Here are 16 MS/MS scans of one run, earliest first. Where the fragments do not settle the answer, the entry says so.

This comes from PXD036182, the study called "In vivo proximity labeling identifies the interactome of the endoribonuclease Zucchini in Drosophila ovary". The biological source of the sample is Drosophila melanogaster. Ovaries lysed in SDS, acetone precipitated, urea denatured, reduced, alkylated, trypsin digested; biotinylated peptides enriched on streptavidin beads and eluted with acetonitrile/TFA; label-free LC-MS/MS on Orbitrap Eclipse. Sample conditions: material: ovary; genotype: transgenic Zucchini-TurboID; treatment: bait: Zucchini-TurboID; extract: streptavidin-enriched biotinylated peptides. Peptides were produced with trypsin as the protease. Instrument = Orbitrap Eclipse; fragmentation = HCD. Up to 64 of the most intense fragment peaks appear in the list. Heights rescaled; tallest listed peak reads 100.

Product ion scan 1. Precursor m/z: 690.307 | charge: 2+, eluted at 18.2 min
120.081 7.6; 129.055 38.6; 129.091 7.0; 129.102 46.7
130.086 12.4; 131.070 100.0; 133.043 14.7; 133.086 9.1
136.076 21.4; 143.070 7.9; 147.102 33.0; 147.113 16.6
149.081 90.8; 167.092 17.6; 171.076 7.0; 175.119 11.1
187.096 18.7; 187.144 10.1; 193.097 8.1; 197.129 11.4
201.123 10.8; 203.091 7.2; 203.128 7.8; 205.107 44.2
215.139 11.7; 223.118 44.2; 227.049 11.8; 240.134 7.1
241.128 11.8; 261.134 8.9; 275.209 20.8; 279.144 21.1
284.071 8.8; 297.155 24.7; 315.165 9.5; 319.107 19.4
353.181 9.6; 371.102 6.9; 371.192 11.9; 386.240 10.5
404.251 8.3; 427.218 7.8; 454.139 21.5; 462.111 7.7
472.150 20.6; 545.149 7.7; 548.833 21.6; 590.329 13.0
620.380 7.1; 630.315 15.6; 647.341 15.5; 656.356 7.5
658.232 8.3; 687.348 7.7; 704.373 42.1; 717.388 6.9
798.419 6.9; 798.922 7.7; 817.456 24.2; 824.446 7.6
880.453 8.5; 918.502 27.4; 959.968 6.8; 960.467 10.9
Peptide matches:
1. C(pyrocam)TGC(cam)TINWEKK (likely)
Explained peaks:
129.102 → y1-H2O
130.086 → y1-NH3
133.043 → immonium C(cam)
147.113 → y1
227.049 → b2-H2O
275.209 → y2
284.071 → b3-H2O
319.107 → internal TGC(cam)
386.240 → y3-H2O
404.251 → y3
462.111 → b4
545.149 → b5-H2O
590.329 → y4
658.232 → b6-H2O
687.348 → y5-NH3
704.373 → y5
817.456 → y6
918.502 → y7

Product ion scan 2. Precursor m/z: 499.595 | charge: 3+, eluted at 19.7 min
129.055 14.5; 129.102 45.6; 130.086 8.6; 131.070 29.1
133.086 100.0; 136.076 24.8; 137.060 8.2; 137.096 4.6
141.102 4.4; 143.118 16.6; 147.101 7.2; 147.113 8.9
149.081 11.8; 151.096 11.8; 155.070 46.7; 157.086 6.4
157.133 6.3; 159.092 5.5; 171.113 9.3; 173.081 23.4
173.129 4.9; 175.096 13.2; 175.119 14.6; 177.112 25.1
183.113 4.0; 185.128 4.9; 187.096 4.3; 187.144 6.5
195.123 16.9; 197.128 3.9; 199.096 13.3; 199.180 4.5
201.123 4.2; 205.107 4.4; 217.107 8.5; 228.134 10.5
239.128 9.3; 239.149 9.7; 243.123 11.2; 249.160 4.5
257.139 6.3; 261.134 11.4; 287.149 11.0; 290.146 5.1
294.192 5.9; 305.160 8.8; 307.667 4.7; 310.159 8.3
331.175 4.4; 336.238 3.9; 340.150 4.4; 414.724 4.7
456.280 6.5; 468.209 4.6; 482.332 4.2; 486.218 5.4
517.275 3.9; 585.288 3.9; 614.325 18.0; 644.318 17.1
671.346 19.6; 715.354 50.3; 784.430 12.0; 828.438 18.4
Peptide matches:
1. EEVQVQLGPQVRD (very likely)
Protein: Small ribosomal subunit protein uS11A (RpS14a, C0HKA0)
Explained peaks:
290.146 → y2
307.667 → y5++
340.150 → b3-H2O
468.209 → b4-H2O
486.218 → b4
517.275 → y4
585.288 → b5
614.325 → y5
671.346 → y6
784.430 → y7

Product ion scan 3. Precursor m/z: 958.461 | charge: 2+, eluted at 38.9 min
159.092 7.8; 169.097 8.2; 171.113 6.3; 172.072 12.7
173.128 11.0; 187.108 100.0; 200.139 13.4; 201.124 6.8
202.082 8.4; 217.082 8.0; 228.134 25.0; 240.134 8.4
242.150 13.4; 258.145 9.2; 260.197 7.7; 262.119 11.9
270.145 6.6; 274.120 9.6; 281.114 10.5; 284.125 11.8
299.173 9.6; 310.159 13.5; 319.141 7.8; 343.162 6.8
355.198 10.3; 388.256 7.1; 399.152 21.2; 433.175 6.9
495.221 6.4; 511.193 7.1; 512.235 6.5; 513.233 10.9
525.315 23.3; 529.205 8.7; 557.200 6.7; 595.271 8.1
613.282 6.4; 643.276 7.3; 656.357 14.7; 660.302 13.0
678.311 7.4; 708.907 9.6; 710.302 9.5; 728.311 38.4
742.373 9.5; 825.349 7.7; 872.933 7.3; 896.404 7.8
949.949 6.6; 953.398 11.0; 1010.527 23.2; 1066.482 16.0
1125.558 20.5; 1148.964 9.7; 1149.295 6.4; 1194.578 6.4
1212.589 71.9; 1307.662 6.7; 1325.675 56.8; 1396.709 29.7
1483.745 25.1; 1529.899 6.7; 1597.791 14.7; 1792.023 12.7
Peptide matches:
1. GNFNSALSDK(bio)MHQLK (very likely)
Protein: Enhancer of mRNA-decapping protein 3 (Edc3, Q9VVI2)
Explained peaks:
172.072 → b2
260.197 → y2
319.141 → b3
388.256 → y3
525.315 → y4
656.357 → y5
742.373 → y11++
872.933 → y13++
949.949 → precursor-NH3++
1010.527 → y6
1125.558 → y7
1194.578 → y8-H2O
1212.589 → y8
1307.662 → y9-H2O
1325.675 → y9
1396.709 → y10
1483.745 → y11
1597.791 → y12

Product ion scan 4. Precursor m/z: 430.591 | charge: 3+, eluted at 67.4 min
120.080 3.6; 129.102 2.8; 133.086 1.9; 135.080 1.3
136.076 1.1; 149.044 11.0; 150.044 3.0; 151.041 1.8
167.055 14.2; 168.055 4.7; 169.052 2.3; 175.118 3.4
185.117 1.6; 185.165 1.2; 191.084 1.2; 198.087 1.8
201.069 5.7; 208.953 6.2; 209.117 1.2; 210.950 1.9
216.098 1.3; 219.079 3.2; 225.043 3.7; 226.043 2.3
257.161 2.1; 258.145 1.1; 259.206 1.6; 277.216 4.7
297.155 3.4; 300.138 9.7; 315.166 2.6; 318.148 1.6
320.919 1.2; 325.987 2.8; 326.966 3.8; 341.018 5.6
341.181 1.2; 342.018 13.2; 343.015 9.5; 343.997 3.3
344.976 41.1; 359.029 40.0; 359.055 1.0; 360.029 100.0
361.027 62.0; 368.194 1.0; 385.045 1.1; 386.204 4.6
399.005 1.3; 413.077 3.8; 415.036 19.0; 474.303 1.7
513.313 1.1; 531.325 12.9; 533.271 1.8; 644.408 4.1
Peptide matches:
1. (cam)-GTVAFIIGSLVR (toss-up)
Explained peaks:
120.080 → immonium F
175.118 → y1
198.087 → b2-H2O
216.098 → b2
257.161 → y2-NH3
297.155 → b3-H2O
315.166 → b3
368.194 → b4-H2O
386.204 → b4
474.303 → y4
513.313 → y5-H2O
531.325 → y5
533.271 → b5
644.408 → y6

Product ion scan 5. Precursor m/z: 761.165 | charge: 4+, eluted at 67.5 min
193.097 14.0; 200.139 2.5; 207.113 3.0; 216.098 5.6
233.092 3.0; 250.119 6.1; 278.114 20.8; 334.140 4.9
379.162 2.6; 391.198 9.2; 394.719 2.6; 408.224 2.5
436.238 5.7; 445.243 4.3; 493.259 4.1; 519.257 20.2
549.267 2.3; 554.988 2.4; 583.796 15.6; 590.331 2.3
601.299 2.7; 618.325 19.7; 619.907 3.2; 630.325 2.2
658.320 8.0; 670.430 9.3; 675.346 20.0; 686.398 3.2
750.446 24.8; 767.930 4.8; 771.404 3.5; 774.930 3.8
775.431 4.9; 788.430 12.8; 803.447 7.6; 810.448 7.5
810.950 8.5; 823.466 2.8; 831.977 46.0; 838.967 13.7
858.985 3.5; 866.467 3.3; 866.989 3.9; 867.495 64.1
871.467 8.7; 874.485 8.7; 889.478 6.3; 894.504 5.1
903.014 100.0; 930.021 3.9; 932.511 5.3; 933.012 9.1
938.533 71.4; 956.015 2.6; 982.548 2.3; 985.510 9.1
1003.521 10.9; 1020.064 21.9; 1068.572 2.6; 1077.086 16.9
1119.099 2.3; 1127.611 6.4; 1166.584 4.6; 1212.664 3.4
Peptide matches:
1. (cam)-YGIQVGLTNYAAAYC(cam)TGLLVARRVLNK (likely)
Explained peaks:
193.097 → a1
216.098 → internal TN
250.119 → a2
278.114 → b2
379.162 → internal TNY
391.198 → b3
519.257 → b4
554.988 → y14+++
590.331 → a5
601.299 → b5-NH3
618.325 → b5
619.907 → y11++
658.320 → b6-NH3
670.430 → y12++
675.346 → b6
750.446 → y13++
771.404 → b7-NH3
788.430 → b7
823.466 → y14-NH3++
831.977 → y14++
858.985 → y15-NH3++
867.495 → y15++
871.467 → b8-H2O
889.478 → b8
894.504 → y16-NH3++
903.014 → y16++
930.021 → y17-NH3++
938.533 → y17++
985.510 → b9-H2O
1003.521 → b9
1020.064 → y18++
1068.572 → y19-NH3++
1077.086 → y19++
1119.099 → y20-NH3++
1127.611 → y20++
1166.584 → b10
1212.664 → y22++

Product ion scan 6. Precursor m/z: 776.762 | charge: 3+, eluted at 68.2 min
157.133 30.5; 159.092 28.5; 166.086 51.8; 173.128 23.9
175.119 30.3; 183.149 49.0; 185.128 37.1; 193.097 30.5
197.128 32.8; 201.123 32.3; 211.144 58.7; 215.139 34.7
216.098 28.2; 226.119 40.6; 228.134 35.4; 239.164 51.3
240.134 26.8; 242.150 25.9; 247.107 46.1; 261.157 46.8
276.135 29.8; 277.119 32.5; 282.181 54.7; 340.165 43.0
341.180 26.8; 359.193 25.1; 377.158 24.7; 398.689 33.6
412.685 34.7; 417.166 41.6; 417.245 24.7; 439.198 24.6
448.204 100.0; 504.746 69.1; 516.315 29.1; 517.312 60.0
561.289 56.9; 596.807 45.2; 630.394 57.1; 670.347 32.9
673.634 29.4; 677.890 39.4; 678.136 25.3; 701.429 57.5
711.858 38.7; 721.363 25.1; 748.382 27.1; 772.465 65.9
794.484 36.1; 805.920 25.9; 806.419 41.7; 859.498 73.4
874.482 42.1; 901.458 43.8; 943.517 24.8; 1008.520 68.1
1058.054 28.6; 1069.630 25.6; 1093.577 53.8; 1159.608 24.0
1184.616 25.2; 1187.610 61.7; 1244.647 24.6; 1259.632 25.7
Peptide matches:
1. VGEFITHFGITGPLSAAIVATAR (very likely)
Protein: Transcription-associated protein 1 (Nipped-A, Q8I8U7)
Explained peaks:
175.119 → y1
517.312 → y5
630.394 → y6
701.429 → y7
772.465 → y8
859.498 → y9
1069.630 → y11
1184.616 → b11-H2O
1259.632 → b12

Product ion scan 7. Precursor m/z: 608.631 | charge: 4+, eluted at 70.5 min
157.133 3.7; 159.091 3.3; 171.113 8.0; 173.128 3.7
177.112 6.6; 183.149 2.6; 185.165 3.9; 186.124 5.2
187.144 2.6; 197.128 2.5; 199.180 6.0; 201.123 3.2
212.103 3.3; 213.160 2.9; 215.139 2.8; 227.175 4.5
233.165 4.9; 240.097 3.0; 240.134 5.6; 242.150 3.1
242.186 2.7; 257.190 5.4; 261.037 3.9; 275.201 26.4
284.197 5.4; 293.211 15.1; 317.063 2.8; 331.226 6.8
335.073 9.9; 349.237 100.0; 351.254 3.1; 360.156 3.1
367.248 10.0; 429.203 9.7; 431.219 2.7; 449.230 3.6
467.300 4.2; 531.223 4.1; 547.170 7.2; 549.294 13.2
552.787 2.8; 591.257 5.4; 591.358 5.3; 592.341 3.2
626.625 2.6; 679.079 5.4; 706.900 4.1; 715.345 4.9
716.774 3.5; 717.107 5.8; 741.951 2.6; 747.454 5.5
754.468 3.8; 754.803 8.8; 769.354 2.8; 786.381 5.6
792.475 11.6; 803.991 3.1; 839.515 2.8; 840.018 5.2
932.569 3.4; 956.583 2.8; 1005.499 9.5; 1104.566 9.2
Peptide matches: unassigned

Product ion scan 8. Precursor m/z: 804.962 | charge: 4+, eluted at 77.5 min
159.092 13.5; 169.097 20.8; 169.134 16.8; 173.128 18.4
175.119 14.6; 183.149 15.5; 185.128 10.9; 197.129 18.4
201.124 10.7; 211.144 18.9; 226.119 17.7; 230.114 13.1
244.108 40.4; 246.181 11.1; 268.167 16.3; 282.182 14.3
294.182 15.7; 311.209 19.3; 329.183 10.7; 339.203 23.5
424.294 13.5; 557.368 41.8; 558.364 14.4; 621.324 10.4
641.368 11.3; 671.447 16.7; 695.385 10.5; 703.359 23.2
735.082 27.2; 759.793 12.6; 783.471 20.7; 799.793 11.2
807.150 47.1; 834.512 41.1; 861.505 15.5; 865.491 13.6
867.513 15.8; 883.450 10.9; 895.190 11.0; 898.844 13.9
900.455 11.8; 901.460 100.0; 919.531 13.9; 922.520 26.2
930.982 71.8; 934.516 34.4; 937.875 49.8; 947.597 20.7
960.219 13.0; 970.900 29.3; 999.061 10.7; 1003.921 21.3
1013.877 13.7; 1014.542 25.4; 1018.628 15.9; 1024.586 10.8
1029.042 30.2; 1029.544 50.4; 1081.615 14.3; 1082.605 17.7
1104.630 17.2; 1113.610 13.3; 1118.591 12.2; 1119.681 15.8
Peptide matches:
1. LGPALATGNTIVLKPAEQTSLTALYIAQLVK with a sodium ion in place of a proton (+21.982 Da) (unlocalised) (toss-up)
Explained peaks:
226.119 → internal GPA
230.114 → internal ATG
246.181 → y2
268.167 → b3
282.182 → internal PAL
311.209 → a4
329.183 → internal NTI
339.203 → b4
558.364 → y5
671.447 → y6
834.512 → y7
898.844 → y25+++
922.520 → y26+++
934.516 → y17++
947.597 → y8
960.219 → y27+++
1018.628 → y9
1104.630 → y20++
1119.681 → y10

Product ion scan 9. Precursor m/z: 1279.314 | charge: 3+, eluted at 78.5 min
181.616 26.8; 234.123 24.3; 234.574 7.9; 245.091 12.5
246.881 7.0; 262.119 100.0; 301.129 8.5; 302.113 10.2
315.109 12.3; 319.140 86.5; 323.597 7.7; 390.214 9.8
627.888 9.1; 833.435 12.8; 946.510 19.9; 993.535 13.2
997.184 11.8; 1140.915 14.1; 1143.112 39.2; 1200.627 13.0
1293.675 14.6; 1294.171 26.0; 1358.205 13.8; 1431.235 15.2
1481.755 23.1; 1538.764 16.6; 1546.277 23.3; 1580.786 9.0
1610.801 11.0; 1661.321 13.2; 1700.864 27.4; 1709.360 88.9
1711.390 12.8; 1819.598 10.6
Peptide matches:
1. NFGVPTQETFQSVDLWERQNLNSVVIC(cam)LQSLGR with an M+1 precursor (very likely)
Protein: Transgelin (Chd64, Q9VZI1)
Explained peaks:
234.123 → a2
245.091 → b2-NH3
262.119 → b2
301.129 → b3-H2O
302.113 → b3-NH3
319.140 → b3
833.435 → y7
946.510 → y8
993.535 → y17++
1143.112 → y19++
1200.627 → y20++
1293.675 → y22++
1294.171 → y22++ isotope
1431.235 → y24++
1481.755 → y25++
1546.277 → y26++
1700.864 → y29-NH3++
1709.360 → y29++

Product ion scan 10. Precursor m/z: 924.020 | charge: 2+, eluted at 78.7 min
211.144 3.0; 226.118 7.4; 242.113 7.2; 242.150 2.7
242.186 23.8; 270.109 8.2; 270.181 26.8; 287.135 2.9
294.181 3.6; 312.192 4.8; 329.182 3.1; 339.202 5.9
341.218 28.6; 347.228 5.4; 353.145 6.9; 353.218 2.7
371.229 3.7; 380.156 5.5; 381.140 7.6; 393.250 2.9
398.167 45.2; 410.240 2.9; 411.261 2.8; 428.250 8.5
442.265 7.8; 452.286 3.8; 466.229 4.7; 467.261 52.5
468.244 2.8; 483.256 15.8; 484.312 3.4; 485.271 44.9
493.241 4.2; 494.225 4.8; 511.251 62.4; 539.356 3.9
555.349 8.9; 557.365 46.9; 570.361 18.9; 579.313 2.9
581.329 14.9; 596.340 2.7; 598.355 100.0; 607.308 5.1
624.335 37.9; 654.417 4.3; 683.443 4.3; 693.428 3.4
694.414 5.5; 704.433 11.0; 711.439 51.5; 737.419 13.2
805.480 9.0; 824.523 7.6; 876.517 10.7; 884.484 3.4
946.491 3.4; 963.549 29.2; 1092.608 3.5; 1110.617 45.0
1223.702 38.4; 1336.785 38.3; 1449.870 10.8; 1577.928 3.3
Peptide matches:
1. (cam)-DPQILLFSATFPLTVK (likely)
Explained peaks:
211.144 → internal PL
226.118 → internal PQ
242.113 → a2
242.150 → internal QI
270.109 → b2
294.181 → internal PLT-H2O
312.192 → internal PLT
339.202 → internal PQI
347.228 → y3
380.156 → b3-H2O
381.140 → b3-NH3
398.167 → b3
411.261 → internal PLTV
452.286 → internal PQIL
483.256 → a4
493.241 → b4-H2O
494.225 → b4-NH3
511.251 → b4
539.356 → y5-H2O
557.365 → y5
596.340 → a5
607.308 → b5-NH3
624.335 → b5
704.433 → y6
737.419 → b6
805.480 → y7
876.517 → y8
884.484 → b7
963.549 → y9
1092.608 → y10-H2O
1110.617 → y10
1223.702 → y11
1336.785 → y12
1449.870 → y13
1577.928 → y14

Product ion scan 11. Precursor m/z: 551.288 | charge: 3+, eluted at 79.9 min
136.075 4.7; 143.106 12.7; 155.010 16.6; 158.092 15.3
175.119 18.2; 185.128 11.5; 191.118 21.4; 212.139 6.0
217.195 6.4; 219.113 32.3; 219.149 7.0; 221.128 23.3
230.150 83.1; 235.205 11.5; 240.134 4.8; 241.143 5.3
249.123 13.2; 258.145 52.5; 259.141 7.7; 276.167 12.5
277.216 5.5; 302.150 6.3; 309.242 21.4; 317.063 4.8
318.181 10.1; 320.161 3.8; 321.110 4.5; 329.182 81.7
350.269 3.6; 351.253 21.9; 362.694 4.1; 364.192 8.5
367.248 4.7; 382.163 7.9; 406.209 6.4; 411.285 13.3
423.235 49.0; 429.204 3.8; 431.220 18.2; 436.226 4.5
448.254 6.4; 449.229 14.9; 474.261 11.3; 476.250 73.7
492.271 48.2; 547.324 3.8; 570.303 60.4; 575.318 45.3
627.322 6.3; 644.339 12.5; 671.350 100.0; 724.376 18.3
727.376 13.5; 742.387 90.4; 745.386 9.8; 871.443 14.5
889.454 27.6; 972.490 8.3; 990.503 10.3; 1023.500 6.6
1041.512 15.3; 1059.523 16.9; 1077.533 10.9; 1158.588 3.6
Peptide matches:
1. (cam)-TVAFVSTFATFFTR (likely)
Explained peaks:
158.092 → y1-NH3
175.119 → y1
191.118 → internal AF-CO
219.113 → internal AF
221.128 → internal TF-CO
230.150 → a2
240.134 → b2-H2O
249.123 → internal TF
258.145 → b2
259.141 → y2-NH3
276.167 → y2
302.150 → internal TFA-H2O
318.181 → internal VAF
320.161 → internal TFA
329.182 → b3
362.694 → y6-H2O++
406.209 → y3-NH3
423.235 → y3
436.226 → y7-H2O++
448.254 → a4
476.250 → b4
547.324 → a5
570.303 → y4
575.318 → b5
644.339 → b6-H2O
671.350 → y5
724.376 → y6-H2O
742.387 → y6
745.386 → b7-H2O
871.443 → y7-H2O
889.454 → y7
972.490 → y8-H2O
990.503 → y8
1059.523 → y9-H2O
1077.533 → y9
1158.588 → y10-H2O

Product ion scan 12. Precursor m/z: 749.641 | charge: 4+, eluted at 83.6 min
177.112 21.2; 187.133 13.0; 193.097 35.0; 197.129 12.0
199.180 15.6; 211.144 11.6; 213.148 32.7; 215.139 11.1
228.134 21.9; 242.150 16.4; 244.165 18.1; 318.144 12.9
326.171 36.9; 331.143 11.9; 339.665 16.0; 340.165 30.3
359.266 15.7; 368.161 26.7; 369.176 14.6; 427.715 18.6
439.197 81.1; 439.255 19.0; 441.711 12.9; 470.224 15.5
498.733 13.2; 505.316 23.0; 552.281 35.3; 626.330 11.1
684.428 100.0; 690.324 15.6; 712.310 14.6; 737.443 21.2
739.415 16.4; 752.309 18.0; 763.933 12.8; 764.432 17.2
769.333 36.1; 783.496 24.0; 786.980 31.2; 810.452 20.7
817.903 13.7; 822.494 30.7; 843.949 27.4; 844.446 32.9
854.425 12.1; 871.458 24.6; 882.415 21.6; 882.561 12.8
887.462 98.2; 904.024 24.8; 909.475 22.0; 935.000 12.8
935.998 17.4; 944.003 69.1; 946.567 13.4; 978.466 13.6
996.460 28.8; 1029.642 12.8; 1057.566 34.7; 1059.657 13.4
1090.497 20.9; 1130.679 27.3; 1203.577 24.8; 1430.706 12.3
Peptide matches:
1. (cam)-YFALC(cam)GIGGILSC(cam)GTTHTFVVPLDLVK (likely)
Explained peaks:
193.097 → a1
197.129 → internal VP
211.144 → internal PL
228.134 → internal GIG
326.171 → internal PLD
331.143 → internal LC(cam)G
340.165 → a2
359.266 → y3
368.161 → b2
439.197 → b3
439.255 → internal PLDL
552.281 → b4
684.428 → y6
712.310 → b5
763.933 → y14++
764.432 → y14++ isotope
769.333 → b6
783.496 → y7
843.949 → y15++
844.446 → y15++ isotope
854.425 → a7
882.415 → b7
882.561 → y8
887.462 → y16++
935.000 → y17-H2O++
944.003 → y17++
996.460 → b9
1057.566 → y20++
1130.679 → y10

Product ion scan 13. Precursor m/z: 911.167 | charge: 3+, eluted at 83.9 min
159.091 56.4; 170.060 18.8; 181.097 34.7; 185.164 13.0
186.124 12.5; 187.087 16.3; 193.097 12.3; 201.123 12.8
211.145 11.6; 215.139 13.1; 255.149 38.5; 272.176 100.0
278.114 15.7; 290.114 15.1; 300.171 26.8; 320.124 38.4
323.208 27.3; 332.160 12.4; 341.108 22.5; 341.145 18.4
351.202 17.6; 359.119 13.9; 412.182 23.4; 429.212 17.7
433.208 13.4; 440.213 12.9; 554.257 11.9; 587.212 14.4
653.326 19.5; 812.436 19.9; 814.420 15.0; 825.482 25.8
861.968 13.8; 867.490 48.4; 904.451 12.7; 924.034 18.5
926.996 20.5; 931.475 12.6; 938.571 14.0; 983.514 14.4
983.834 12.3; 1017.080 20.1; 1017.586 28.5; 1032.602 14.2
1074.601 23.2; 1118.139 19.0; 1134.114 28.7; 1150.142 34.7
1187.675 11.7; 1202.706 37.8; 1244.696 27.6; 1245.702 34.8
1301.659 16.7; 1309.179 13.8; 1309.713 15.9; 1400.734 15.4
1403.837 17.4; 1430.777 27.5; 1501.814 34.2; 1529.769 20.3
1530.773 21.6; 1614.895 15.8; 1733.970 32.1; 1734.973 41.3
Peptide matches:
1. ENN(deam)VQISVLPYASIGIEISKIVSTR (toss-up)
2. EN(deam)NVQISVLPYASIGIEISKIVSTR (long shot)
3. ENNVQ(deam)ISVLPYASIGIEISKIVSTR (long shot)
Localization is not certain.
Explained peaks, taking the likeliest candidate:
341.108 → b3-H2O
359.119 → b3
867.490 → y16++
924.034 → y17++
1017.080 → y19++
1017.586 → y19++ isotope
1032.602 → y9
1202.706 → y11
1244.696 → y23++
1529.769 → b14
1530.773 → b14 isotope
1733.970 → y16
1734.973 → y16 isotope

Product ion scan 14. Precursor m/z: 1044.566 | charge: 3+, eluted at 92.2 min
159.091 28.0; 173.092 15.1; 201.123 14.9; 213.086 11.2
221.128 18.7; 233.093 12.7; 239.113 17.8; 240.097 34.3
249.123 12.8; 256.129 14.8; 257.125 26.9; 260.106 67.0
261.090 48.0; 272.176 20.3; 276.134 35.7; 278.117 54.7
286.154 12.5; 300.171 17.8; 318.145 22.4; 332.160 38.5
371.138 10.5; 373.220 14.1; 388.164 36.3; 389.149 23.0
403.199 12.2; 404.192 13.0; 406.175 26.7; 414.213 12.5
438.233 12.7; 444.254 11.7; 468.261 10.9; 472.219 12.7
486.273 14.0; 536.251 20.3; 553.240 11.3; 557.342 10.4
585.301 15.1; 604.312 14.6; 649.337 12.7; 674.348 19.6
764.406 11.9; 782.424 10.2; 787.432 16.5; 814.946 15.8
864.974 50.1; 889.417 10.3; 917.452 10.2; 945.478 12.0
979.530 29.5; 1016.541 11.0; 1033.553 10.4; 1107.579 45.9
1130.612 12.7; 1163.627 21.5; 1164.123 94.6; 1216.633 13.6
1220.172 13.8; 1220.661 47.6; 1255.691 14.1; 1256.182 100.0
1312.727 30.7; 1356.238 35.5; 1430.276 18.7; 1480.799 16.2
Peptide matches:
1. TATFSIAILQ(deam)QIDTSIREC(cam)QALILAPTR (long shot)
2. TATFSIAILQQIDTSIREC(cam)Q(deam)ALILAPTR (long shot)
3. TATFSIAILQQ(deam)IDTSIREC(cam)QALILAPTR (long shot)
Localization is not certain.
Explained peaks, taking the likeliest candidate:
173.092 → b2
256.129 → b3-H2O
373.220 → y3
403.199 → b4-H2O
444.254 → y4
557.342 → y5
674.348 → b7-H2O
787.432 → b8-H2O
864.974 → y15++
1107.579 → y19++
1164.123 → y20++
1220.661 → y21++
1256.182 → y22++
1312.727 → y23++
1356.238 → y24++

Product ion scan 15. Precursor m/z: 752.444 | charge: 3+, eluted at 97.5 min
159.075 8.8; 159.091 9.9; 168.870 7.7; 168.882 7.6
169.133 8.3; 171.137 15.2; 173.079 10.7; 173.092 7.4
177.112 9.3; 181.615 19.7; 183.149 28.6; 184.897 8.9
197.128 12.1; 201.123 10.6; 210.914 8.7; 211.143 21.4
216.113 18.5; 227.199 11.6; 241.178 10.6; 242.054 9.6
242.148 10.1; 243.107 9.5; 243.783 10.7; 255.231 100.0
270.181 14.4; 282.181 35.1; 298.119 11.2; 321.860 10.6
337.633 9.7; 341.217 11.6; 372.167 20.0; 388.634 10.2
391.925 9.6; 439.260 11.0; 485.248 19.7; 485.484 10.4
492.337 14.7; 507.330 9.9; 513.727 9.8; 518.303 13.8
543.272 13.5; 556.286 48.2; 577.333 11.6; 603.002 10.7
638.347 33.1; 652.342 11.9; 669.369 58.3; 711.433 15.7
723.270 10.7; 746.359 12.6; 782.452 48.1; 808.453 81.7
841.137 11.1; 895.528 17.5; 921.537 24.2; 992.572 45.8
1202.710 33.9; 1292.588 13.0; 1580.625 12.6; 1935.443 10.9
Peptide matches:
1. (cam)-WQLALILGTPLAIGLGTYAVK (likely)
Explained peaks:
159.075 → internal GT
159.091 → immonium W
183.149 → internal PL-CO
211.143 → internal PL
216.113 → a1
242.148 → internal QL
282.181 → internal PLA
341.217 → internal IGLG
372.167 → b2
485.248 → b3
556.286 → b4
638.347 → y6
652.342 → b5-NH3
669.369 → b5
782.452 → b6
808.453 → y8
895.528 → b7
921.537 → y9
992.572 → y10
1202.710 → y12

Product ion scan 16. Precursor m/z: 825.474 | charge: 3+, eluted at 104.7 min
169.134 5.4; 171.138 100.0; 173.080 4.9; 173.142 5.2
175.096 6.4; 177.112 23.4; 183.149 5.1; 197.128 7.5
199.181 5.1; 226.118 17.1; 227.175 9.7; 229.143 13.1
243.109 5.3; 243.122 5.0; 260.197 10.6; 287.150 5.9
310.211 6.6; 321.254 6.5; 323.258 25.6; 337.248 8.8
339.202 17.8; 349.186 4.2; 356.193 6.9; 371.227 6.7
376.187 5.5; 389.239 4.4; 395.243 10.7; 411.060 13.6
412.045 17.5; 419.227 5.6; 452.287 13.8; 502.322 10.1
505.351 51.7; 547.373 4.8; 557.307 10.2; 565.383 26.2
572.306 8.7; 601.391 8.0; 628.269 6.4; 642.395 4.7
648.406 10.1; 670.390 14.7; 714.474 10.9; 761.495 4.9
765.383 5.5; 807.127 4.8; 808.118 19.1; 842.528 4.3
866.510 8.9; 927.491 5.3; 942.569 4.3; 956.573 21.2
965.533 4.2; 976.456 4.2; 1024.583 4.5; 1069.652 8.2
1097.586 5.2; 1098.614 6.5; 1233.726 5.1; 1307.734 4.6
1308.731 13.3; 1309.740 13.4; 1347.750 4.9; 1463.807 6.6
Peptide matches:
1. FAPQILPVLFDYLNQLVLELK with an M+1 precursor (near certain)
Explained peaks:
260.197 → y2
371.227 → y3-H2O
389.239 → y3
502.322 → y4
557.307 → b5
601.391 → y5
642.395 → a6
670.390 → b6
714.474 → y6
842.528 → y7
866.510 → b8
956.573 → y8
1069.652 → y9
1347.750 → y11